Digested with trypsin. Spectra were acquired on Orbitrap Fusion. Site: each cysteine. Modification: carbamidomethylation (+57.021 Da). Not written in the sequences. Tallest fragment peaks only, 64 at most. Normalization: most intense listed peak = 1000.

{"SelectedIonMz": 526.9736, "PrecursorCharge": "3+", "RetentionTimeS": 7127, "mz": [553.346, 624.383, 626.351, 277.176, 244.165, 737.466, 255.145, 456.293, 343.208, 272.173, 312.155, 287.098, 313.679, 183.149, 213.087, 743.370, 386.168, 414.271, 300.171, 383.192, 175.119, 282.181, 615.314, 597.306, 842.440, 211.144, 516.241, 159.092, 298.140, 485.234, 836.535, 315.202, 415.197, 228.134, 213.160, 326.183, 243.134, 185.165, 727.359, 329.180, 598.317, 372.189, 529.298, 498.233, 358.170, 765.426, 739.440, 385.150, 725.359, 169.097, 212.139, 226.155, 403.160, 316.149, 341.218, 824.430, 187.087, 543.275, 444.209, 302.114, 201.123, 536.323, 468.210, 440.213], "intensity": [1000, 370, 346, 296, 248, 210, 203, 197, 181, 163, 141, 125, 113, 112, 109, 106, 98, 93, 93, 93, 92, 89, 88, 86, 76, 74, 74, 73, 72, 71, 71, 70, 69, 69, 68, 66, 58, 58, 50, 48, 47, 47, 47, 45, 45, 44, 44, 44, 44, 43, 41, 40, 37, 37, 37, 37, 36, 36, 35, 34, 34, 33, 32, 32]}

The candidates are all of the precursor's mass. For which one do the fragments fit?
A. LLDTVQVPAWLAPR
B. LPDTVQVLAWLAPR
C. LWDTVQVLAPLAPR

Candidate C.

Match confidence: 99%
What each peak is: imm(W) 159.09; AP internal 169.10; y1 175.12; PL-28 internal 183.15; VL-28 internal 185.17; TV internal 201.12; PL internal 211.14; VL internal 213.16; VQ internal 228.13; y2-17 255.15; y2 272.17; y5^2+ 277.18; LAP internal 282.18; DTV-18 internal 298.14; b2 300.17; WD internal 302.11; DTV internal 316.15; y3-17 326.18; TVQ internal 329.18; QVL internal 341.22; y3 343.21; WDT-18 internal 385.15; WDT internal 403.16; b3 415.20; DTVQ internal 444.21; y4 456.29; b4-18 498.23; b4 516.24; y5-17 536.32; y5 553.35; b5-18 597.31; b5 615.31; y6 624.38; b6-18 725.36; y7 737.47; b6 743.37; b7-18 824.43; y8 836.54; b7 842.44
Looks chimeric with: DGNVVIELLPDVAPK [z=3] - y2 244.17; b3 287.10; y3 315.20; b4 386.17; y4 414.27; b5 485.23; y5 529.30; b6 598.32; y6 626.35; b7 727.36